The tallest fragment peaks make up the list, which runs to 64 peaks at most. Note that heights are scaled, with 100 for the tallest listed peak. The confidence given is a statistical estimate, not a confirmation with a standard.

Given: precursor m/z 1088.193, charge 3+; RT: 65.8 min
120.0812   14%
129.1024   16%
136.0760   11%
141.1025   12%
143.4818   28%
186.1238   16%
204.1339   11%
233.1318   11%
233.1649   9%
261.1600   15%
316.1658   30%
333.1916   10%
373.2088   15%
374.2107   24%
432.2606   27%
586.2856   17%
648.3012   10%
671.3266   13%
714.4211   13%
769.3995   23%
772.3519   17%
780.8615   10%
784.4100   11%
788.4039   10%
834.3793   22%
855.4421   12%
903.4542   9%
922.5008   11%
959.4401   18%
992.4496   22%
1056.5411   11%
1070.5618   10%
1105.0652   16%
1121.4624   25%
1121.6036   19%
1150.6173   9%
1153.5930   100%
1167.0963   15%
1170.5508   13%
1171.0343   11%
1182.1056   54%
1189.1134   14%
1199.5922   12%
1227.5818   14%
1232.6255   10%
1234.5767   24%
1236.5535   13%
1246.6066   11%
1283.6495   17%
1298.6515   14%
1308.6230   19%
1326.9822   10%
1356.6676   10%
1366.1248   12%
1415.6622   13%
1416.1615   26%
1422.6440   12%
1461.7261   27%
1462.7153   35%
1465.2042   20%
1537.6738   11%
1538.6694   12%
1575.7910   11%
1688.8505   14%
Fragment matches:
* 586.2856 = y4
* 772.3519 = y6 +AD
* 1236.5535 = y10
* 1422.6440 = y12 +SV
* 1537.6738 = y13 +D
* 1170.5508 = y21++
* 1308.6230 = y23++ +YL
* 1366.1248 = y24++ +D
* 1415.6622 = y25++ +V
* 1465.2042 = y26++ +V
* 1356.6676 = b11
* 129.1024 = y1-H2O
* 316.1658 = b2-H2O
* 120.0812 = immonium F
* 136.0760 = immonium Y
* 1416.1615 = y25++ isotope
* 1538.6694 = y13 isotope
Peptide: FK(+58.01)VVDYLVSC(+57.02)SGALKDSVSDYVADYFEK
Match probability: 0.40
Also possible: other (prob. 0.60)

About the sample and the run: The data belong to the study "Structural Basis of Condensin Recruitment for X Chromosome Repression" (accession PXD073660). This one is from Caenorhabditis elegans. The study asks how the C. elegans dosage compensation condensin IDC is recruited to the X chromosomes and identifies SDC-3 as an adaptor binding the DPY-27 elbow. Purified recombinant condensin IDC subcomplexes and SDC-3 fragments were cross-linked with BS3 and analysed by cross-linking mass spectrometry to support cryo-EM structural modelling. Sample conditions: treatment: BS3 cross-linking; dose: 0.5 mM BS3; extract: in-gel trypsin digest of cross-linked bands. Enzyme: trypsin. Which instrument? Orbitrap Ascend.